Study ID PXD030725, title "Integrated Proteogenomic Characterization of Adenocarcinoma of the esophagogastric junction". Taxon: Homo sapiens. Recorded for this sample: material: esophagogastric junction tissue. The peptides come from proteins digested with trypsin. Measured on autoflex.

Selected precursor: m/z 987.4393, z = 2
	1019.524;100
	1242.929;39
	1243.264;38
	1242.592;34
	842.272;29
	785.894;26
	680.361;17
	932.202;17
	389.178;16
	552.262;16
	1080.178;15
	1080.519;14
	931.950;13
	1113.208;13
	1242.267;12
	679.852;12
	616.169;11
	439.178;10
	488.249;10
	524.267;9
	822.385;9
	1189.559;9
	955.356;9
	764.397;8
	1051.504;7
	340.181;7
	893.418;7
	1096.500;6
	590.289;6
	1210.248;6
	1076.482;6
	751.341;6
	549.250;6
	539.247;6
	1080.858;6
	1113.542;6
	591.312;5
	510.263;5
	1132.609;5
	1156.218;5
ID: C(pyrocam)MEPDPEIPSAFNSLQR, 0.40; or anything else, 0.60
Precursor neutral mass: 1972.864 Da
Labelled peaks:
	1019.524;100 y9
	1242.929;39 n/a
	1243.264;38 n/a
	1242.592;34 n/a
	842.272;29 b7
	785.894;26 y14 2+
	680.361;17 n/a
	932.202;17 n/a
	389.178;16 n/a
	552.262;16 int(PDPEI)
	1080.178;15 n/a
	1080.519;14 n/a
	931.950;13 n/a
	1113.208;13 n/a
	1242.267;12 n/a
	679.852;12 y12 2+
	616.169;11 b5
	439.178;10 int(EPDP)
	488.249;10 n/a
	524.267;9 int(PEIPS)
	822.385;9 n/a
	1189.559;9 n/a
	955.356;9 b8
	764.397;8 y6
	1051.504;7 n/a
	340.181;7 n/a
	893.418;7 n/a
	1096.500;6 n/a
	590.289;6 n/a
	1210.248;6 n/a
	1076.482;6 n/a
	751.341;6 n/a
	549.250;6 n/a
	539.247;6 n/a
	1080.858;6 n/a
	1113.542;6 n/a
	591.312;5 n/a
	510.263;5 y9 2+
	1132.609;5 y10
	1156.218;5 n/a